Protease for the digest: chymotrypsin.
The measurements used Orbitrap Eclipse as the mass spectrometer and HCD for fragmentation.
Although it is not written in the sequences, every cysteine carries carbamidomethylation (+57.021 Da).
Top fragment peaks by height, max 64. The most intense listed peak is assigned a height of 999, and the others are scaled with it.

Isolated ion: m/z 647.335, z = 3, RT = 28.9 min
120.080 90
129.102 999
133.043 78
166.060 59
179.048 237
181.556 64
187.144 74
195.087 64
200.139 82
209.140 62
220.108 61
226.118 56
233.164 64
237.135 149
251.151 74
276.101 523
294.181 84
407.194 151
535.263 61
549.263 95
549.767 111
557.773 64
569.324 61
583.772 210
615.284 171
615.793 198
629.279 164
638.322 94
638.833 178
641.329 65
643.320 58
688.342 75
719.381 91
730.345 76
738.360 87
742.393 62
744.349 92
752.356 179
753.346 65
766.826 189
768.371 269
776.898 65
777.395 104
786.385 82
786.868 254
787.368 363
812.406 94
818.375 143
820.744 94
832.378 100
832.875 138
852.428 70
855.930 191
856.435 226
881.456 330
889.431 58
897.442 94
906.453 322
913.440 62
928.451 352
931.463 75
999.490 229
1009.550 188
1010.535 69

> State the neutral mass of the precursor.
With 1.00728 as the proton mass, (m/z − 1.00728) × 3 = 1938.983 Da.

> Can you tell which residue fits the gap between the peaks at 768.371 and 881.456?
With a residue mass of 113.084, leucine or isoleucine (L/I) matches the gap of 113.085.

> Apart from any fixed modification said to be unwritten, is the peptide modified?
No, nothing to report.

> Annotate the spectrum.
768.371: y6; 881.456: y7; 1009.550: y8; 569.324: y9(2+); 719.381: y12(2+); 776.898: y13(2+); 812.406: y14(2+); 855.930: y15(2+); 906.453: y16(2+); 897.442: y16-H2O(2+); 913.440: b9-H2O; 641.329: prec-H2O(3+); 777.395: y13(2+) 13C; 856.435: y15(2+) 13C

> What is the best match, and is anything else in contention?
KTSADGNEKKIEMVRAY (0.99)

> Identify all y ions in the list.
y6, y7, y8, y9, y12, y13, y14, y15 and y16.

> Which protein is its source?
14-3-3 protein gamma (YWHAG, P61981), residues 69 to 85.